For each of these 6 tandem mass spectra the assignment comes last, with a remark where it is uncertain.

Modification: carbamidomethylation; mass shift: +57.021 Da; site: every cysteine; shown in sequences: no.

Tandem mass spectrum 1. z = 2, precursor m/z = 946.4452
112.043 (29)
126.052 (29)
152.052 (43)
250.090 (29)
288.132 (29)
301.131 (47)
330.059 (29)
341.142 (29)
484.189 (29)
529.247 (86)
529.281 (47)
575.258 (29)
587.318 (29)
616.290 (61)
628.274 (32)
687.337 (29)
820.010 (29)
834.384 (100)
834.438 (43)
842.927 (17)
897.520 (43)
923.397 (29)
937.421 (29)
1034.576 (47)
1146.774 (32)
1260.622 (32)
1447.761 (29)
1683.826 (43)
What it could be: {"EWEGLQDTVFASPPCR": "fairly high, 90%"}
Cleavages seen: 4 of 15
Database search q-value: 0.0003
Protein: DNA-binding transcriptional regulator BolA (bolA, P0ABE2)
Position in protein: 84-99
Observed mass: 1890.876 Da
Peaks accounted for: 288.132 is a_2 | 484.189 is b_4-H2O | 529.247 is y_4 | 616.290 is y_5 | 687.337 is y_6 | 834.384 is y_7 | 937.421 is precursor-H2O++

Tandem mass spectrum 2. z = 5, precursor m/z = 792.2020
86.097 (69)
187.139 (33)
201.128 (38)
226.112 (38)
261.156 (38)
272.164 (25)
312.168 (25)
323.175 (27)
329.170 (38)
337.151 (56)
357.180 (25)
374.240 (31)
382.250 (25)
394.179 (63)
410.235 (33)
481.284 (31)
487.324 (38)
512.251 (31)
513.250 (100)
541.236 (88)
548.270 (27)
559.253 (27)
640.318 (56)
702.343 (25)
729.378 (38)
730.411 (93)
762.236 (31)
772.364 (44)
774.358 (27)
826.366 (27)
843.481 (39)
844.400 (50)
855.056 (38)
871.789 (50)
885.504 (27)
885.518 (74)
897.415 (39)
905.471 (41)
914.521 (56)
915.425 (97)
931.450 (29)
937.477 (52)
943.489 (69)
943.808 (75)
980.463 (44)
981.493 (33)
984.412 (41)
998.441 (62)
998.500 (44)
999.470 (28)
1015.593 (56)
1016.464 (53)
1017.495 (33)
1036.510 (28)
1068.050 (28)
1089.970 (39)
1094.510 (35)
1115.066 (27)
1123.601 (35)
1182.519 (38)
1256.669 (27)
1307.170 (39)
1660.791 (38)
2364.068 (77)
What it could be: {"EPQGFVADATINTPNGVLVASGKHEDMYTAINELINK": "fairly high, 90%"}
Cleavages seen: 15 of 36
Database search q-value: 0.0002
Protein: Ribosome-associated factor Y (yfiA, P0AD51)
Position in protein: 44-80
Observed mass: 3955.974 Da
Peaks accounted for: 86.097 is immonium L/I | 261.156 is y_2 | 337.151 is b_3-H2O | 357.180 is int. INE | 374.240 is y_3 | 394.179 is b_4-H2O | 487.324 is y_4 | 541.236 is b_5-H2O | 559.253 is b_5 | 640.318 is b_6-H2O | 730.411 is y_6 | 826.366 is b_8-H2O | 843.481 is y_7 | 844.400 is b_8 | 871.789 is y_24+++ | 897.415 is b_9-H2O | 905.471 is y_25+++ | 914.521 is y_8 | 915.425 is b_9 | 943.489 is y_26+++ | 998.441 is b_10-H2O | 1015.593 is y_9 | 1016.464 is b_10 | 1017.495 is y_18++ | 1115.066 is y_20-NH3++ | 1307.170 is y_24++

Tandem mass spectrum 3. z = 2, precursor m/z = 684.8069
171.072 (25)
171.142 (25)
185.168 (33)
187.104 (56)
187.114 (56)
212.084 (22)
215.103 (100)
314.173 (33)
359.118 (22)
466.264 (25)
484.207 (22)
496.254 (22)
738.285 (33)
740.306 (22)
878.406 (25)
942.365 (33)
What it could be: {"DVVIGM(ox)GACTDSK": "fairly high, 90%"}
Cleavages seen: 3 of 12
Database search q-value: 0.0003
Protein: Purine nucleoside phosphorylase DeoD-type (deoD, P0ABP9)
Position in protein: 103-115
Observed mass: 1367.599 Da
Peaks accounted for: 215.103 is b_2 | 314.173 is b_3 | 466.264 is b_5-H2O | 942.365 is y_9

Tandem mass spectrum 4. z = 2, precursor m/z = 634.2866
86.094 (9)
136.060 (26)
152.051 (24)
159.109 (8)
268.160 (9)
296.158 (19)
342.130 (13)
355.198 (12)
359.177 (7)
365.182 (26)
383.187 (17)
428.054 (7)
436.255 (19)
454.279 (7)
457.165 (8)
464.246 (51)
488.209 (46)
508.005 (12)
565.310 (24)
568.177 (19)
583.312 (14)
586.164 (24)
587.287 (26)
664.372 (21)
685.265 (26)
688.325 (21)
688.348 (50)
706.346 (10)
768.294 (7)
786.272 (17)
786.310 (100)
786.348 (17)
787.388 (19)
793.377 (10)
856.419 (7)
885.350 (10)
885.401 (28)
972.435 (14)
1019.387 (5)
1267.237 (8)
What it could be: {"(pyro)-QLASVTVEDS(ph)R": "high, 99%"}
Cleavages seen: 4 of 10
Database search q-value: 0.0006
Protein: Ribosome-recycling factor (frr, P0A807)
Position in protein: 53-63
Observed mass: 1266.559 Da
Peaks accounted for: 86.094 is immonium L/I | 268.160 is a_3 | 296.158 is b_3 | 355.198 is a_4 | 365.182 is b_4-H2O | 383.187 is b_4 | 464.246 is b_5-H2O | 488.209 is y_4-H3PO4 | 565.310 is b_6-H2O | 568.177 is y_4-H2O | 583.312 is b_6 | 587.287 is y_5-H3PO4 | 664.372 is b_7-H2O | 685.265 is y_5 | 688.325 is y_6-H3PO4 | 768.294 is y_6-H2O | 786.310 is y_6 | 787.388 is y_7-H3PO4

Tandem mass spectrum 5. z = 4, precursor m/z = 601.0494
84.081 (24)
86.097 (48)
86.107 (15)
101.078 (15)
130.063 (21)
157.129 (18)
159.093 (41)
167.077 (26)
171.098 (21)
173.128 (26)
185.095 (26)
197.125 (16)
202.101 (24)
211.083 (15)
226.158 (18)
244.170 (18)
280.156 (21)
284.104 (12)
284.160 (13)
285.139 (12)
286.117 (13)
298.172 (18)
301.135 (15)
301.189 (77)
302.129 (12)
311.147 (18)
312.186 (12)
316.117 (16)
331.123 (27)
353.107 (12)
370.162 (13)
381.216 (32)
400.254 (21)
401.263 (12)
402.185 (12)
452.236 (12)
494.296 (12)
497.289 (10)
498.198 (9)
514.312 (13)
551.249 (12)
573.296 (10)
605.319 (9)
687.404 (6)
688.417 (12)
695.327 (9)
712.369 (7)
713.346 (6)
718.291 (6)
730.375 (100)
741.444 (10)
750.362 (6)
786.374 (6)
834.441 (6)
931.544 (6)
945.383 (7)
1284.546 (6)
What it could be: {"LAPSLTLGCGSWGGNSISENVGPK": "low, 60%", "none of these": "low, 40%"}
Observed mass: 2400.168 Da
Peaks accounted for: 84.081 is immonium K-NH3 | 86.097 is immonium L/I | 159.093 is immonium W | 244.170 is y_2 | 284.160 is y_3-NH3 | 301.189 is y_3 | 331.123 is int. SEN | 400.254 is y_4 | 712.369 is y_7-H2O | 713.346 is y_7-NH3 | 730.375 is y_7

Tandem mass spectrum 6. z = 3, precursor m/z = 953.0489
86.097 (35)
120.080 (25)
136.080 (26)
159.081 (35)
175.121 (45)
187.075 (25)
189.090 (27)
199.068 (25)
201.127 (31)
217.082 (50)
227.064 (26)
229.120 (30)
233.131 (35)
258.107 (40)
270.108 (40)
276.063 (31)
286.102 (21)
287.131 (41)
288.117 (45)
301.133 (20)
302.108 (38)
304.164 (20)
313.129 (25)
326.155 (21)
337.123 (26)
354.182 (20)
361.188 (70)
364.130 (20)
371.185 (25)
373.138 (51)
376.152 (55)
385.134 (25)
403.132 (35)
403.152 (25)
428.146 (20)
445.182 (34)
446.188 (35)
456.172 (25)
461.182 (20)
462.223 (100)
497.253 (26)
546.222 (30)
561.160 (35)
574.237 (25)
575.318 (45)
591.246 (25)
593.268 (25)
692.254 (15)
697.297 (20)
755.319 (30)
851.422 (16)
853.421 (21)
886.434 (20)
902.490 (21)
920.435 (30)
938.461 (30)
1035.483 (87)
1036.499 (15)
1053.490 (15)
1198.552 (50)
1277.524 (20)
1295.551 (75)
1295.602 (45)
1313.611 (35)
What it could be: {"TDADAADLITSDCDPYDS(ph)EFITGER": "medium, 70%", "TDADAADLITS(ph)DCDPYDSEFITGER": "very low, 15%", "TDADAADLIT(ph)SDCDPYDSEFITGER": "very low, 10%"}
Protein: Isocitrate lyase (aceA, P0A9G6)
Position in protein: 233-257
Observed mass: 2856.125 Da
Peaks accounted for (first sequence): 86.097 is immonium L/I | 120.080 is immonium F | 175.121 is y_1 | 189.090 is a_2 | 199.068 is b_2-H2O | 217.082 is b_2 | 229.120 is int. DL | 270.108 is b_3-H2O | 287.131 is y_2-NH3 | 288.117 is b_3 | 304.164 is y_2 | 361.188 is y_3 | 373.138 is int. DADA | 376.152 is int. DPY | 385.134 is b_4-H2O | 403.152 is b_4 | 456.172 is b_5-H2O | 462.223 is y_4 | 575.318 is y_5 | 697.297 is y_11++ | 755.319 is b_8-H2O | 851.422 is y_7 | 886.434 is b_9 | 920.435 is y_8-H3PO4 | 1035.483 is y_9-H3PO4 | 1198.552 is y_10-H3PO4 | 1295.602 is y_11-H3PO4

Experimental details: This one is from Escherichia coli. Bacterial proteins digested, phosphopeptides enriched with an optimised protocol, analysed by LC-MS/MS on a TripleTOF 5600. Proteins were cut into peptides with trypsin. The mass spectrometer used for acquisition was TripleTOF 5600.